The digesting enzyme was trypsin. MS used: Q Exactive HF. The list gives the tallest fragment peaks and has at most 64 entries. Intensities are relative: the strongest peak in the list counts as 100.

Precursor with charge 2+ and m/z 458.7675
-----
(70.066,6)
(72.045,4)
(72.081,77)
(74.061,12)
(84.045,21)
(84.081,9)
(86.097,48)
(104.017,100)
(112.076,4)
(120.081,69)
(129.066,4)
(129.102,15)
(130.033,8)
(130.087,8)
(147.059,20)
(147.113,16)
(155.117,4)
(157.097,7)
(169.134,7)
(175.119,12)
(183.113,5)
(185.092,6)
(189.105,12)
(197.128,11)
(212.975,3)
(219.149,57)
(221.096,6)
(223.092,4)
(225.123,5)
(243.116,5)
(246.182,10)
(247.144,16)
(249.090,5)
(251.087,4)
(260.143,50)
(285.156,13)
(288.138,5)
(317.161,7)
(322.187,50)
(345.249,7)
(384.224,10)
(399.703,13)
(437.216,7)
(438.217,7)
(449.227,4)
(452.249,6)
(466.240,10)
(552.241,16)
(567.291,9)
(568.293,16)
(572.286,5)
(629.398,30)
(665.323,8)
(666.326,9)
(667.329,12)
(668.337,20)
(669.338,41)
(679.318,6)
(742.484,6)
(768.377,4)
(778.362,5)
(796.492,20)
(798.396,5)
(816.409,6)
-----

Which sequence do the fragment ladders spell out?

The precursor ion (m/z 458.7675, charge 2+) has a neutral mass of 915.520 Da.

y series, read from the C-terminus, beginning at water plus a proton (19.018):
y1 147.113: +128.095 = K
y2 246.182: +99.069 = V
y3 345.249: +99.067 = V
y ion 629.398: +284.149 = possibly Q + R (order not shown)
y ion 742.484: +113.086 = L/I
Mass difference, last y ion to MH+: 174.04 = C(+71.04)

Stepping through the b ions from the N-terminus, beginning from a proton (1.007):
b2 288.138: +287.131 = possibly C(+71.04) + L/I, or M + R, or T + W (order not shown)
b ion 572.286: +284.148 = possibly Q + R (order not shown)
MH+ minus water minus the last b ion: 326.23 = residues not identified by this step

Partial sequence: C(pam)L[gap 284.148]VVK. Leu and Ile weigh the same, so both are written L.

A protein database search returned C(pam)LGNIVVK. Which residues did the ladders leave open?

GNI accounts for the 284.148 gap (calc. 284.148).
Calculated mass 915.521 Da; observed 915.520 Da.

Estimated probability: 0.99
Interpreted peaks:
* 72.081 = Imm-V
* 84.081 = Imm-K-NH3
* 86.097 = Imm-L/I
* 129.102 = y1-H2O
* 130.087 = y1-NH3
* 147.059 = a1
* 147.113 = y1
* 246.182 = y2
* 260.143 = a2
* 285.156 = int(LGN)
* 288.138 = b2
* 317.161 = a3
* 345.249 = y3
* 384.224 = int(GNIV)
* 572.286 = b5
* 629.398 = y6
* 742.484 = y7